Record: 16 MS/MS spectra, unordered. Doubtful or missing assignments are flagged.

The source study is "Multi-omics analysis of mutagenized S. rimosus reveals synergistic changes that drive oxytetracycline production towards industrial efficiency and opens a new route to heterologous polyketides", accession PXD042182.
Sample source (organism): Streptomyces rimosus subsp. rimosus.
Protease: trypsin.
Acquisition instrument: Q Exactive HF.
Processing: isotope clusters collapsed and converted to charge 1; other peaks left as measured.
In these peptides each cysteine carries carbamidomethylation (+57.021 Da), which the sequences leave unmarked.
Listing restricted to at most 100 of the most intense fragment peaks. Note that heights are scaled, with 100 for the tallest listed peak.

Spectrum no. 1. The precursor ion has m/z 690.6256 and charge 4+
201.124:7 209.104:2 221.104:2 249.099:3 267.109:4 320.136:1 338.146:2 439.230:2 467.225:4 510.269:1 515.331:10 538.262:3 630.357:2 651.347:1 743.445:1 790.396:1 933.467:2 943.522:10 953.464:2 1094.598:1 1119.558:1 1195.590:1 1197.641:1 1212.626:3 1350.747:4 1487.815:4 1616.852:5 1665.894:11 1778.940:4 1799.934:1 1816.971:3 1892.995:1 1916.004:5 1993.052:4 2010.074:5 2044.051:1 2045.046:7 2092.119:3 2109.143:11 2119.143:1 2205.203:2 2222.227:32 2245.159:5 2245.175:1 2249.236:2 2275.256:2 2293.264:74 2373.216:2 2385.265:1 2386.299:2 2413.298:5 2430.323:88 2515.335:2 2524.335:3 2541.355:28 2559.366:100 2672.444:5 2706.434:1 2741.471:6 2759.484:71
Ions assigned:
mz,ion
201.124,b2
209.104,int HA
249.099,int EH-H2O
267.109,int EH
320.136,int EHA-H2O
338.146,int EHA
439.230,a4
467.225,b4
510.269,a5
515.331,y4
538.262,b5
630.357,y5
651.347,b6
743.445,y6
943.522,y8
1094.598,b10
1195.590,y11-NH3
1212.626,y11
1665.894,y15
1799.934,b17-NH3
1816.971,b17
1993.052,y18-NH3
2010.074,y18
2092.119,y19-NH3
2109.143,y19
2205.203,y20-NH3
2222.227,y20
2245.159,b21
2275.256,y21-H2O
2293.264,y21
2373.216,b22
2413.298,y22-NH3
2430.323,y22
2541.355,y23-H2O
2559.366,y23
2672.444,y24
2759.484,prec
Suggested sequence: SIEHALVTSRPTVRPGDAEIDQLVR
Certainty: very high

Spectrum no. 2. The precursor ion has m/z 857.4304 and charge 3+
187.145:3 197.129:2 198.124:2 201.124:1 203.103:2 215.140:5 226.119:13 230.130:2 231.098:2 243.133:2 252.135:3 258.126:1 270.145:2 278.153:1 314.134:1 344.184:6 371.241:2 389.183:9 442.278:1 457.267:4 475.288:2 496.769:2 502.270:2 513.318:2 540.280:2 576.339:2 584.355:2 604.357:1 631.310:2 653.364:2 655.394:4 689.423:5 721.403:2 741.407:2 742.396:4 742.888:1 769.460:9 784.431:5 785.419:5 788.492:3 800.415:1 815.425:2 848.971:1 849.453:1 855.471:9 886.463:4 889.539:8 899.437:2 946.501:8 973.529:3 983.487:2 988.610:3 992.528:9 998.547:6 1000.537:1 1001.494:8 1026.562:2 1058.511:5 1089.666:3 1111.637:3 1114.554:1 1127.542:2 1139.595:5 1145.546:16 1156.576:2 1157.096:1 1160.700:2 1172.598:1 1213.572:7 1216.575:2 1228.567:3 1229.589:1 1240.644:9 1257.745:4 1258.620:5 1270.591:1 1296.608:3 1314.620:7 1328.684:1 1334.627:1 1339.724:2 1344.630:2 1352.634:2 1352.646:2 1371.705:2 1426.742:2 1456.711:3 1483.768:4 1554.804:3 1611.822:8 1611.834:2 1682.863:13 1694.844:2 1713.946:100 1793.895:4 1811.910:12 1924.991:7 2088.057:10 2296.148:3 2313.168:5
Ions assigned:
mz,ion
230.130,a2
258.126,b2
371.241,y3
389.183,int PQY
442.278,y4
496.769,y10++
502.270,int PQYI
513.318,y5
584.355,y6
631.310,int PQYIE
655.394,y7
742.396,y15++
784.431,y8
855.471,y9
992.528,y10
1139.595,y11
1157.096,y23++
1213.572,b12-H2O
1240.644,y12
1339.724,y13
1426.742,y14
1483.768,y15
1554.804,y16
1611.822,y17
1682.863,y18
1793.895,y19-H2O
1811.910,y19
1924.991,y20
2088.057,y21
2296.148,y23-NH3
2313.168,y23
Suggested sequence: WAPQYIEAGAGSVTFHAEAAAAPVR
Certainty: very high

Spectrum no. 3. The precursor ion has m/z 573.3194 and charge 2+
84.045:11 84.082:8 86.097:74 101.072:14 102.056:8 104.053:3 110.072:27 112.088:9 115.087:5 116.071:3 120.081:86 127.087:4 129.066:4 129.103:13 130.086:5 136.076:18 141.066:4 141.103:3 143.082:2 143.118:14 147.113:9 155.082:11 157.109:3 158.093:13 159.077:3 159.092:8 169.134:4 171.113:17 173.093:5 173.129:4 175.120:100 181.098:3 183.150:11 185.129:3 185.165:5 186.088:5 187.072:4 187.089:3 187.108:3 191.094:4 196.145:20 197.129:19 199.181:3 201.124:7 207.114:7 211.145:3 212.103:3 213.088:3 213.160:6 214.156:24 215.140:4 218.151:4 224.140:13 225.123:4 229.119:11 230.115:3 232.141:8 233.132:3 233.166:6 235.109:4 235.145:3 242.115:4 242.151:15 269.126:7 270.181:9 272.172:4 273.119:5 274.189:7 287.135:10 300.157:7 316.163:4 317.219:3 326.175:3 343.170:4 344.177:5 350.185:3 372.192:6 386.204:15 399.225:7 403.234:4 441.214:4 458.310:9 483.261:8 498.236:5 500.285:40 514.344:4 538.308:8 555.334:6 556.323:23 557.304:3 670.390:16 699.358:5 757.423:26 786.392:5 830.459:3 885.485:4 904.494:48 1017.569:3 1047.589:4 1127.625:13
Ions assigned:
mz,ion
84.045,Imm-Q-NH3
86.097,Imm-L/I
101.072,a1
112.088,Imm-R-NH3
120.081,Imm-F
143.118,int GI-CO
157.109,y1-H2O
158.093,y1-NH3
171.113,int GI
175.120,y1
183.150,int IP-CO
201.124,int LD-CO
207.114,int FS-CO
211.145,int IP
214.156,a2
224.140,b2-H2O
225.123,b2-NH3
229.119,int LD
235.109,int FS
242.151,b2
273.119,y2-NH3
326.175,int PLD
372.192,b3-NH3
386.204,y3-NH3
403.234,y3
483.261,y4-NH3
500.285,y4
670.390,y6
757.423,y7
904.494,y8
1017.569,y9
Suggested sequence: QLFSGIPLDR
Certainty: very high

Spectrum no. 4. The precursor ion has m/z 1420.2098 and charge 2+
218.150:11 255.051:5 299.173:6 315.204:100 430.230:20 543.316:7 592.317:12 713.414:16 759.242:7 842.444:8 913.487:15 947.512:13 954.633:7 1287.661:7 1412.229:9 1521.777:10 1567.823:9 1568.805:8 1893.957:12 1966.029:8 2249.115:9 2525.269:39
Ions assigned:
mz,ion
218.150,y2
299.173,b3
315.204,y3
430.230,y4
543.316,y5
592.317,b6
713.414,y7
913.487,y9
947.512,b10
1287.661,b14-H2O
2525.269,b25
Suggested sequence: NLAVGHGLNAATGEYVDMIAEGIIDPAK
Certainty: high

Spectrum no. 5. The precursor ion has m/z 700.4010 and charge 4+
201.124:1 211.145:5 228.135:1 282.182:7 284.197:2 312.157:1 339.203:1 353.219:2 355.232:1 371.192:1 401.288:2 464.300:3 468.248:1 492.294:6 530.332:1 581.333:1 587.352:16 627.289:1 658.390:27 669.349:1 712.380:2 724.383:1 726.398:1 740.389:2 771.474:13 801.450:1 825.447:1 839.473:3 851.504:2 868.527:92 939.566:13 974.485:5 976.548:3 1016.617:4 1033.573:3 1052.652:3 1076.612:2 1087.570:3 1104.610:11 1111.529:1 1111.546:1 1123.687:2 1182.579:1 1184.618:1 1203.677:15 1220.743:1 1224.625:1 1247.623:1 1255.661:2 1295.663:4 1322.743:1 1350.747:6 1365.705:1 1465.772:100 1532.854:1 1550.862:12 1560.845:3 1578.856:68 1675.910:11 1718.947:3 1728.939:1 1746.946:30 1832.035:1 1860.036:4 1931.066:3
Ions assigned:
mz,ion
211.145,int LP
228.135,int GAV
282.182,int LPA
284.197,b3
339.203,int PLAG
353.219,int PALA
355.232,b4
371.192,int LAGE
401.288,y3
464.300,a5
468.248,int PLAGE
492.294,b5
530.332,y4
581.333,int PLAGEL
587.352,y5
658.390,y6
724.383,b14-H2O++
771.474,y7
851.504,y8-NH3
868.527,y8
939.566,y9
976.548,b9
1033.573,b10
1052.652,y10
1076.612,a11
1104.610,b11
1123.687,y11
1203.677,b12
1220.743,y12
1322.743,a13
1350.747,b13
1465.772,b14
1550.862,a15
1560.845,b15-H2O
1578.856,b15
1675.910,b16
1718.947,a17
1728.939,b17-H2O
1746.946,b17
1832.035,a18
1860.036,b18
1931.066,b19
Suggested sequence: VALAHPHLHGAVFDLPALAPLAGELIR
Certainty: very high

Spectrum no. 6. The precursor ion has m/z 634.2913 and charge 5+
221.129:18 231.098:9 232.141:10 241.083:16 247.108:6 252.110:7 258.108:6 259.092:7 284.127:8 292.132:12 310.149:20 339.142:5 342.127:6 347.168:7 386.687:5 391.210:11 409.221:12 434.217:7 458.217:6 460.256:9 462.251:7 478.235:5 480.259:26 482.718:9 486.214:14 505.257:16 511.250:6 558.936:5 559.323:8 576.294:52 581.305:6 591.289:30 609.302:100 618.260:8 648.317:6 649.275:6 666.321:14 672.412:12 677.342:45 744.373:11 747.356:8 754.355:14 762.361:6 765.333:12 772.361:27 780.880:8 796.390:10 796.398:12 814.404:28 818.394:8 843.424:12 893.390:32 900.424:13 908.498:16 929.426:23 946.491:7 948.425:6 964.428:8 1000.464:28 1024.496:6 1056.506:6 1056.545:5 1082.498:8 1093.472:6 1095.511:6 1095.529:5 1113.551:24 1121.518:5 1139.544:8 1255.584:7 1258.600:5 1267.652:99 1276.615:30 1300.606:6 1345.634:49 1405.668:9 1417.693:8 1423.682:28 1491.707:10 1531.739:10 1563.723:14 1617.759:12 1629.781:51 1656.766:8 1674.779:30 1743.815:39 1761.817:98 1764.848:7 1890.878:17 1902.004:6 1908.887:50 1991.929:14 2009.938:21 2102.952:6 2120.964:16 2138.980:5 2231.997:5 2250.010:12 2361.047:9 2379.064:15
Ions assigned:
mz,ion
231.098,int ET
241.083,int EE-H2O
252.110,int GGH
258.108,int QE
259.092,int EE
292.132,int YQ
310.149,b3
339.142,int SGGH
386.687,b7++
391.210,b4-H2O
409.221,b4
434.217,y3
462.251,b5-H2O
480.259,b5
505.257,y4
558.936,y15+++
576.294,y5
581.305,a6
591.289,b6-H2O
609.302,b6
677.342,y6
744.373,a7
754.355,b7-H2O
772.361,b7
780.880,y13++
796.390,y7-H2O
814.404,y7
900.424,b8
929.426,y8
1000.464,y9
1113.551,y10
1258.600,y11-H2O
1276.615,y11
1405.668,y12-H2O
1423.682,y12
1617.759,y14
1656.766,y15-H2O
1674.779,y15
1743.815,y16-H2O
1761.817,y16
1890.878,y17-H2O
1908.887,y17
1991.929,y18-H2O
2009.938,y18
2120.964,y19-H2O
2138.980,y19
2250.010,y20-H2O
2379.064,y21-NH3
Suggested sequence: AHTVAEYQEETFSGGHFYLADHTAAVCR
Certainty: high

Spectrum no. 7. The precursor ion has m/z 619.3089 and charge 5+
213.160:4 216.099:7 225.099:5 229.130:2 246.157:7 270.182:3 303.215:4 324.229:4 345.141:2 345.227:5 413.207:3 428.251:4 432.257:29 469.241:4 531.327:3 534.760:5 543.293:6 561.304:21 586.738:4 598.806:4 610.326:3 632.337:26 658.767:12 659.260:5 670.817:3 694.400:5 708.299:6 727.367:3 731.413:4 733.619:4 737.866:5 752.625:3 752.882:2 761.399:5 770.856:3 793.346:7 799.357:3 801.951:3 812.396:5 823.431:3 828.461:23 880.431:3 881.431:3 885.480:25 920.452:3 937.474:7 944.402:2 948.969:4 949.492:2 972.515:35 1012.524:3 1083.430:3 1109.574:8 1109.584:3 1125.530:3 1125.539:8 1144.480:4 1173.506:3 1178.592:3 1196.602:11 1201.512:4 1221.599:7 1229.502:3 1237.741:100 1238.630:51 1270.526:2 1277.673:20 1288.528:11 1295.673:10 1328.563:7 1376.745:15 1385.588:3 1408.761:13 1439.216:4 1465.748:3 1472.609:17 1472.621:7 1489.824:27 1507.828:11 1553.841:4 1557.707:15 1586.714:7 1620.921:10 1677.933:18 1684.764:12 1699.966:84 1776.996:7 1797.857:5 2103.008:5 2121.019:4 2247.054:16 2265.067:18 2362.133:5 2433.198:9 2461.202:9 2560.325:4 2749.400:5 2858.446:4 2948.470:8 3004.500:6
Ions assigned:
mz,ion
213.160,int IV
216.099,b3
225.099,int SH
229.130,y2-NH3
246.157,y2
270.182,int VGI
345.141,b4
345.227,y3
432.257,y4
543.293,y5-H2O
561.304,y5
598.806,y12++
632.337,y6
658.767,b13++
708.299,b14++
731.413,y7
793.346,b16++
801.951,y16-H2O++
828.461,y8
885.480,y9
948.969,b19++
972.515,y10
1109.574,y11
1178.592,y12-H2O
1196.602,y12
1277.673,y13-H2O
1295.673,y13
1408.761,y14
1439.216,y28++
1465.748,y29-H2O++
1472.609,b15
1489.824,y15-H2O
1507.828,y15
1620.921,y16
1677.933,y17
1684.764,b17
1776.996,y18
1797.857,b18
2103.008,b21-H2O
2121.019,b21
2247.054,b23-H2O
2265.067,b23
2362.133,b24
2433.198,a25
2461.202,b25
2560.325,y25
2948.470,y29
Suggested sequence: SGAETSHEGHEGHVGIVLVSHSGPVAESVAR
Certainty: very high

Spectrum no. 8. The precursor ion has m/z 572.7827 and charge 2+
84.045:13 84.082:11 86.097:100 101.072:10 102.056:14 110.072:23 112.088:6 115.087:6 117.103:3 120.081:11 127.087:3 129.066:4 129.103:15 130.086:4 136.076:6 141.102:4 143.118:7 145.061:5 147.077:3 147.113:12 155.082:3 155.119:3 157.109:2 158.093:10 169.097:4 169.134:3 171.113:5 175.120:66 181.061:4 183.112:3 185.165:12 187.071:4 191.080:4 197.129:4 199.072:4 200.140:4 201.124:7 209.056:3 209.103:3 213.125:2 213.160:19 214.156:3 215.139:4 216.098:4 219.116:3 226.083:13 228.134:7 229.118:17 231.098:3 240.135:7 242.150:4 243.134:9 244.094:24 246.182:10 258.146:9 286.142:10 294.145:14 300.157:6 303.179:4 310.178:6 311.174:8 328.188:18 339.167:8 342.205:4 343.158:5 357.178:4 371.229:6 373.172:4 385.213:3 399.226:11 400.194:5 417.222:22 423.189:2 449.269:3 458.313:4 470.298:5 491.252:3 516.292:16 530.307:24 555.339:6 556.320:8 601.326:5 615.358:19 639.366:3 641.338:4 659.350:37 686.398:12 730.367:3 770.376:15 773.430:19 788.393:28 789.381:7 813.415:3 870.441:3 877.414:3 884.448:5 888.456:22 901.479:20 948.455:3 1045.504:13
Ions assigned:
mz,ion
84.045,Imm-E-H2O
86.097,Imm-L/I
101.072,Imm-Q
102.056,a1
112.088,Imm-R-NH3
157.109,y1-H2O
158.093,y1-NH3
175.120,y1
200.140,int NL-CO
215.139,int LE-CO
216.098,a2
226.083,b2-H2O
228.134,int NL
243.134,int LE
244.094,b2
303.179,y2
339.167,b3-H2O
357.178,b3
400.194,y3-NH3
417.222,y3
530.307,y4
641.338,y5-H2O
659.350,y5
770.376,y6-H2O
788.393,y6
884.448,y7-NH3
901.479,y7
Suggested sequence: ENLEELNQR
Certainty: very high

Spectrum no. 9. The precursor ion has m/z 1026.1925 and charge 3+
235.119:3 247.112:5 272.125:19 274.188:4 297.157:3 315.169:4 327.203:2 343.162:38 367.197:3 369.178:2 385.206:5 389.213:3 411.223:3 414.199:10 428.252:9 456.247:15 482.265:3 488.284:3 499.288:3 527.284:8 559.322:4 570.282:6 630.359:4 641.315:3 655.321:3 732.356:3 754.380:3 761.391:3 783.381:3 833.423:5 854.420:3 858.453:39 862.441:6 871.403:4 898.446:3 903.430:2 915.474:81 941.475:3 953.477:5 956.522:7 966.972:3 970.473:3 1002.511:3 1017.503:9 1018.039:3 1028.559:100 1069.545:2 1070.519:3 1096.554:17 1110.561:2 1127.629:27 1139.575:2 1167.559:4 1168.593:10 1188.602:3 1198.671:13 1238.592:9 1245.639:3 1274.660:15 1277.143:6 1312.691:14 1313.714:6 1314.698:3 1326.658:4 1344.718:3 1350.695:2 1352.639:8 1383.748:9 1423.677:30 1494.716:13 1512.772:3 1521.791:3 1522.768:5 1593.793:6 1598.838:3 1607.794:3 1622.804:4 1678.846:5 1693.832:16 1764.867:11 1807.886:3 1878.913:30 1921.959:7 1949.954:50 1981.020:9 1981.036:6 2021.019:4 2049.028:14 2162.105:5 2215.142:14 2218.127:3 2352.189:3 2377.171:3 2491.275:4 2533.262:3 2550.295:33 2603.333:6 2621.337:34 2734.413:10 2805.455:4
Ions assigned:
mz,ion
235.119,int HP
272.125,b3
315.169,a4
343.162,b4
385.206,int AEAI
389.213,y3
428.252,a5
456.247,b5
488.284,y4
499.288,a6
527.284,b6
559.322,y5
570.282,int PTHPH
630.359,y6
858.453,y8
862.441,b9
898.446,y9-NH3
915.474,y9
966.972,b21-NH3++
1002.511,y31+++
1028.559,y10
1096.554,b11
1127.629,y11
1198.671,y12
1383.748,y14
1598.838,y17
1622.804,b17
1693.832,b18
1764.867,b19
1878.913,b20
1921.959,a21
1949.954,b21
1981.020,y21
2021.019,a22
2049.028,b22
2162.105,b23
2215.142,y23
2352.189,y24
2533.262,y26-NH3
2550.295,y26
2603.333,y27-H2O
2621.337,y27
2734.413,y28
2805.455,y29
Suggested sequence: AAEAIAPTHPHPGVESGAANAVLGPMAAVVDR
Certainty: very high

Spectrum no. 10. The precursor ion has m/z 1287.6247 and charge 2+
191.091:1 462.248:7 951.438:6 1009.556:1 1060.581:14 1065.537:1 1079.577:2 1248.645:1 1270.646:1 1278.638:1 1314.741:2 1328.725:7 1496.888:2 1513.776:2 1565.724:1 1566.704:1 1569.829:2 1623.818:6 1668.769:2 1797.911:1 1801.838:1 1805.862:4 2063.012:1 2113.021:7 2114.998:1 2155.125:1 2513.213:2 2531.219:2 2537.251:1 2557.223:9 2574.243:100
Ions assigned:
mz,ion
462.248,y3
951.438,y8
1009.556,b9
1065.537,y19++
1623.818,b15
2113.021,b20
2574.243,prec
Suggested sequence: SYGHPVVLRPVSSEDAMTADWTR
Certainty: low

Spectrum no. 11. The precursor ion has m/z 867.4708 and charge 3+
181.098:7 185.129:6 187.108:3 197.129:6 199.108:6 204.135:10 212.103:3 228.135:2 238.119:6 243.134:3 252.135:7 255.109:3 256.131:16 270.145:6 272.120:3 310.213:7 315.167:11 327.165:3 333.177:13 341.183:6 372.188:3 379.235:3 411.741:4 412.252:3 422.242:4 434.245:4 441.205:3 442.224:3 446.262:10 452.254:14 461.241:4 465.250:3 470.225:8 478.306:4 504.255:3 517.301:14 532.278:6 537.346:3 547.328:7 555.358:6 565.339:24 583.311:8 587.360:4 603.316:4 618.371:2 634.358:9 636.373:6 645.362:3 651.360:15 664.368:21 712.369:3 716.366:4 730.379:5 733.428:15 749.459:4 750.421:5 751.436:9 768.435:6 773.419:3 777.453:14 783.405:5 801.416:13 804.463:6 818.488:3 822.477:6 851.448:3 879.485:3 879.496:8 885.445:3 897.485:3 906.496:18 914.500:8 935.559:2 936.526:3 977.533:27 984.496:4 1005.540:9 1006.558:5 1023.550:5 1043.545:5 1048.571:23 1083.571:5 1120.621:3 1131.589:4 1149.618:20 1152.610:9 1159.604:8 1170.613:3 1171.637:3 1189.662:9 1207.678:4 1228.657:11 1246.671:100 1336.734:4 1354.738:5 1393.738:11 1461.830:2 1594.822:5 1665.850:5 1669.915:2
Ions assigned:
mz,ion
181.098,int TP-H2O
185.129,b2
187.108,y2-NH3
197.129,int PV
199.108,int TP
204.135,y2
228.135,int VAG
238.119,int PGT-H2O
243.134,int EL
252.135,int PTA-H2O
256.131,int PGT
270.145,int PTA
310.213,int PVI
315.167,y3-H2O
327.165,int APGT
333.177,y3
341.183,int PTAA
422.242,b5-H2O
446.262,y4
452.254,int PGTPV
461.241,int AELF
470.225,int PTAAE
517.301,y5
565.339,int PGTPVI
583.311,int PTAAEL
636.373,b7
664.368,y6
749.459,b8
777.453,y7
906.496,y8
935.559,b10
977.533,y9
1023.550,y21-H2O++
1048.571,y10
1149.618,y11
1189.662,b14-H2O
1207.678,b14
1228.657,y12-H2O
1246.671,y12
1336.734,b15-H2O
1354.738,b15
1393.738,y13
1594.822,y16
1665.850,y17
Suggested sequence: LAPGTPVISVAGGSFPTAAELFAIEGK
Certainty: very high

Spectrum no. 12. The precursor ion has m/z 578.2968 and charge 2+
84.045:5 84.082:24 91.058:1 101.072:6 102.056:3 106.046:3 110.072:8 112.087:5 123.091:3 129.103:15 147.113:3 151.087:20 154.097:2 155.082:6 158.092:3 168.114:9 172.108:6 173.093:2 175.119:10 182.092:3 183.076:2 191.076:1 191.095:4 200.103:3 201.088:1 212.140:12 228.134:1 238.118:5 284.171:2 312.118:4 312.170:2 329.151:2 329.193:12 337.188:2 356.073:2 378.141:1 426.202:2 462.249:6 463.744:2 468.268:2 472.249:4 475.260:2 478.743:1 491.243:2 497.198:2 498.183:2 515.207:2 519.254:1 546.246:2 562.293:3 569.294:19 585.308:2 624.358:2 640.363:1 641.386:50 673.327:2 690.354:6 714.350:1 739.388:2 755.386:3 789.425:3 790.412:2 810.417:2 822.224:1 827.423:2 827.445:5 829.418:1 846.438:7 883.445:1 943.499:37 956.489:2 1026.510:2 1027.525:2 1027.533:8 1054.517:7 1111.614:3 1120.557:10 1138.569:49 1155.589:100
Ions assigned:
mz,ion
84.045,Imm-E-H2O
101.072,a1
102.056,Imm-E
112.087,Imm-R-NH3
158.092,y1-NH3
172.108,a2
175.119,y1
182.092,b2-H2O
183.076,b2-NH3
200.103,b2
284.171,y5-NH3++
312.118,b3-NH3
312.170,y3-NH3
329.151,b3
329.193,y3
468.268,y4-NH3
478.743,y9++
491.243,b10++
497.198,b5-H2O
498.183,b5-NH3
515.207,b5
569.294,prec-H2O++
624.358,y6-NH3
641.386,y6
739.388,y7-NH3
810.417,y8-NH3
827.445,y8
956.489,y9
1027.525,y10
1155.589,prec
Suggested sequence: QAEADGVRPGR
Certainty: very high

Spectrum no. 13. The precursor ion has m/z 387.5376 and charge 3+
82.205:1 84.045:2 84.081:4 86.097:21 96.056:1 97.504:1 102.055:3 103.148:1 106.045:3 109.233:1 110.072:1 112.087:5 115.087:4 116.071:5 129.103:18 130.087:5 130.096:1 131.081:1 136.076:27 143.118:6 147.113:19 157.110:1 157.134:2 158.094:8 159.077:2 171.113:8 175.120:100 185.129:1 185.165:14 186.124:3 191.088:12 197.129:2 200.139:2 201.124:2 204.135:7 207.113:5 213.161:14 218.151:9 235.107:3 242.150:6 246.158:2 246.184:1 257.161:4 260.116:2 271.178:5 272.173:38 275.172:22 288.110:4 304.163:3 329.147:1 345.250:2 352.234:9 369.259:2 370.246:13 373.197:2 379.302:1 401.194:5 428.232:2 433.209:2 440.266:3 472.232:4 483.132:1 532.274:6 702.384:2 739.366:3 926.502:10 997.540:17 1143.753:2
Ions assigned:
mz,ion
112.087,Imm-R-NH3
136.076,Imm-Y
157.110,y1-H2O
158.094,y1-NH3
175.120,y1
207.113,a2
235.107,b2
242.150,int AAV
246.158,y2
401.194,b7-NH3++
428.232,y7++
440.266,y4
739.366,y6-NH3
926.502,y8
997.540,y9
Suggested sequence: YAAVCRPPAR
Certainty: very high

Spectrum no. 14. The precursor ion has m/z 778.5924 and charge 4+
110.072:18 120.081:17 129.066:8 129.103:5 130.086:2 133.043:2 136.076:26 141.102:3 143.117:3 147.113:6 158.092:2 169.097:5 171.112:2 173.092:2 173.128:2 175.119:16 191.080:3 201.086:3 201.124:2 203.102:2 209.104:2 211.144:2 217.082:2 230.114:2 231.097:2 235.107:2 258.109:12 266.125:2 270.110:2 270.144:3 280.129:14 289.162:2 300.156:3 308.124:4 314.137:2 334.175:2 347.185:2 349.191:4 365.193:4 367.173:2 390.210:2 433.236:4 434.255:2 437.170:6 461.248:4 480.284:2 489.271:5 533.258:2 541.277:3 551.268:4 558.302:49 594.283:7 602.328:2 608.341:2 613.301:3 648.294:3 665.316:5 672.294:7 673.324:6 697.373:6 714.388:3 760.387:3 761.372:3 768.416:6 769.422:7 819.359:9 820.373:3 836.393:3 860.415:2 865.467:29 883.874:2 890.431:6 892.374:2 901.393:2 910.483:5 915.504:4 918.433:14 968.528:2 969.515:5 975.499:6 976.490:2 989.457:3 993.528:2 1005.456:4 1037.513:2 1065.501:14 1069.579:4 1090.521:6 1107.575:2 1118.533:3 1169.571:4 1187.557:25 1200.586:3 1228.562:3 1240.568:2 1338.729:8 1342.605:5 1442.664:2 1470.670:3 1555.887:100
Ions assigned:
mz,ion
110.072,Imm-H
129.066,b2
133.043,Imm-C(cam)
136.076,Imm-Y
158.092,y1-NH3
175.119,y1
230.114,int AGT
266.125,b3
270.144,int PAT
289.162,y2
314.137,int PTD
367.173,b4
390.210,y3
461.248,y4
541.277,y5-NH3
558.302,y5
673.324,y6
819.359,y7-NH3
836.393,y7
892.374,b17-H2O++
Suggested sequence: AGHTTTYTECPTDHAGTIMTEYDPATNR
Certainty: high

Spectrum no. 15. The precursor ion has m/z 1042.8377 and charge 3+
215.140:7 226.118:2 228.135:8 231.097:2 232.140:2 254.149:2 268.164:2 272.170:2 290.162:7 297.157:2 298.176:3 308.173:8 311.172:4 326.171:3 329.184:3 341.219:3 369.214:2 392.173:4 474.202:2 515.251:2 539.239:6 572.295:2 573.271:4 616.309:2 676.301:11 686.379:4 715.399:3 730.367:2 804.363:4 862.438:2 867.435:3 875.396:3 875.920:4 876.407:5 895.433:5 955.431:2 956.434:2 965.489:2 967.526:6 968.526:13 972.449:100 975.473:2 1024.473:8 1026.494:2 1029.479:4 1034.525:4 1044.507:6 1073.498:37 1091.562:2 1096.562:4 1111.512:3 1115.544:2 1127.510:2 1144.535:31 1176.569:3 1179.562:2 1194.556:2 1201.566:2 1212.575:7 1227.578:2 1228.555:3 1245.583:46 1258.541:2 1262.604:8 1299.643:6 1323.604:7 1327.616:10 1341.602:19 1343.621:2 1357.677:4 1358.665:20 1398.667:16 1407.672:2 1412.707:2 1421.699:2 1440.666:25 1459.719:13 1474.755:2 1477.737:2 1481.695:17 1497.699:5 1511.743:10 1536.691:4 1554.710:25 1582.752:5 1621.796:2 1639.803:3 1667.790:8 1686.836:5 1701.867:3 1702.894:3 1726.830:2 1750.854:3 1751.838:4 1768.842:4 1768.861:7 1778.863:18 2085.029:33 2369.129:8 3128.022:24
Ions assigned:
mz,ion
215.140,b2
228.135,int GGL
231.097,int TE
232.140,y2
297.157,int PAQ
326.171,b3-H2O
329.184,int GGLT
392.173,y3
539.239,y4
572.295,b5
676.301,y5
730.367,y13++
804.363,y6
867.435,a7
875.396,y7
875.920,b16-H2O++
895.433,b7
955.431,y8-NH3
956.434,y8-NH3 isotope
972.449,y8
1024.473,b8
1073.498,y9
1111.512,b9
1127.510,y10-NH3
1144.535,y10
1176.569,y22-NH3++
1194.556,b10-H2O
1227.578,y11-H2O
1228.555,y11-NH3
1245.583,y11
1341.602,b11
1358.665,y12
1440.666,b12
1459.719,y13
1497.699,b13
1536.691,b14-H2O
1554.710,b14
1639.803,a15
1667.790,b15
1686.836,y16
1768.842,b16
2085.029,y20-H2O
2369.129,y22
Suggested sequence: ITELDWHESTEVGGLTLTATPAQHFCGR
Certainty: very high

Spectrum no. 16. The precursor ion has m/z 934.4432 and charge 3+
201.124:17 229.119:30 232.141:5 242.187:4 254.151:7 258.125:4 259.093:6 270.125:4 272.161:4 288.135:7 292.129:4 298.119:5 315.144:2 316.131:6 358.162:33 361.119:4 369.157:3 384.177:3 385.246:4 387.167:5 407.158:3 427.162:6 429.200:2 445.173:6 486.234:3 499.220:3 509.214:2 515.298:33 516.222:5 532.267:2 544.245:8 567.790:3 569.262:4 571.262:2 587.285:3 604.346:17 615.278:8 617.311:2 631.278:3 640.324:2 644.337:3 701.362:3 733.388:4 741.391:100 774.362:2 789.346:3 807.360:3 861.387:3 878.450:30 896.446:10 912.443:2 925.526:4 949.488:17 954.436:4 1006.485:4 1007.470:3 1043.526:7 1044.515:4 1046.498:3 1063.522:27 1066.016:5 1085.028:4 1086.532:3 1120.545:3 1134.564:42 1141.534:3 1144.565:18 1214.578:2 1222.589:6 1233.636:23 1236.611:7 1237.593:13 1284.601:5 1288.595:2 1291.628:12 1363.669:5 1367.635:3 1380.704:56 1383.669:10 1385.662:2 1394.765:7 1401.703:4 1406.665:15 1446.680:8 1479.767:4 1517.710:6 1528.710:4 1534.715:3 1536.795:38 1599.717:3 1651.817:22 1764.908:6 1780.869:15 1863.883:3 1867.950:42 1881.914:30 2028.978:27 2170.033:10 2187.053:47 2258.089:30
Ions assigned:
mz,ion
201.124,a2
229.119,b2
232.141,y2
258.125,int WA
259.093,int EE
288.135,int EW-CO
298.119,int EW-H2O
315.144,int WAG
316.131,int EW
358.162,b3
369.157,int EWA-H2O
387.167,int EWA
427.162,int EEW-H2O
445.173,int EEW
515.298,y5
532.267,y10++
544.245,b4
567.790,y11++
587.285,a5
615.278,b5
644.337,y6
741.391,y7
878.450,y8
949.488,y9
1006.485,y19-NH3++
1046.498,y10-NH3
1063.522,y10
1085.028,y21-H2O++
1120.545,y22-H2O++
1134.564,y11
1222.589,y23++
1233.636,y12
1363.669,y13-NH3
1380.704,y13
1479.767,y14
1536.795,y15
1651.817,y16
1780.869,y17
1881.914,y18
2028.978,y19
2170.033,y21-NH3
2187.053,y21
2258.089,y22
Suggested sequence: VEEWAGTFTEDGVFVANAHPEPSVGR
Certainty: very high